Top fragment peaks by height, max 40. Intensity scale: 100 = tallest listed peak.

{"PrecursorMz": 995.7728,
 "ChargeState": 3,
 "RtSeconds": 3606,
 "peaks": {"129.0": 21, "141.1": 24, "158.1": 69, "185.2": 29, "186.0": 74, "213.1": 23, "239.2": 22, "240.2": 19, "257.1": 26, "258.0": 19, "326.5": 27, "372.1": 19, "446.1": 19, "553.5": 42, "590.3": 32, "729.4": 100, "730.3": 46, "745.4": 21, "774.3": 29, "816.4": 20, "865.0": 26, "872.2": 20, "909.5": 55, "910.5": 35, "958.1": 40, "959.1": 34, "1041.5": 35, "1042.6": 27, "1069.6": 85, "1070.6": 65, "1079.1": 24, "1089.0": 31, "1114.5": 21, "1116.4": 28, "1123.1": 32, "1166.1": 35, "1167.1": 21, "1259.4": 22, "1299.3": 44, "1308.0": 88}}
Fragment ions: [(446.1, "y4"), (729.4, "y6 +PW"), (1116.4, "y10"), (1079.1, "y19^2+"), (1166.1, "y21^2+ +SS"), (1259.4, "y22^2+ +W"), (1308.0, "y23^2+ +P"), (872.2, "y23^3+"), (958.1, "y26^3+ +AAD"), (186.0, "b2 +NA"), (257.1, "b3 +A"), (372.1, "b4 +D"), (1299.3, "b24^2+"), (239.2, "b3-18"), (158.1, "a2"), (129.0, "y1-18 or b3^2+"), (730.3, "y6 isotope")]
Best match: NAADPWSSWNEPKPSSDNTGDPWGNQK (0.90)
Modifications: none
Chemical formula: C129H181N37O46
Calculated mass: 2984.2961 Da
Bond coverage: 11 of 26
Precursor neutral mass: 2984.297 Da
Order taken from the database: W9-D17, N18-D21, P22-W23, N25-K27

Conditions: Sample from Xenopus laevis. Conditions of this sample: material: egg extract; extract: biotinylated H3.3 N-terminal tail peptide pull-down, streptavidin beads. For digestion, trypsin was used. Data were collected with HCD fragmentation on Orbitrap Fusion. Fragment masses are of low resolution, good to about 0.5 m/z.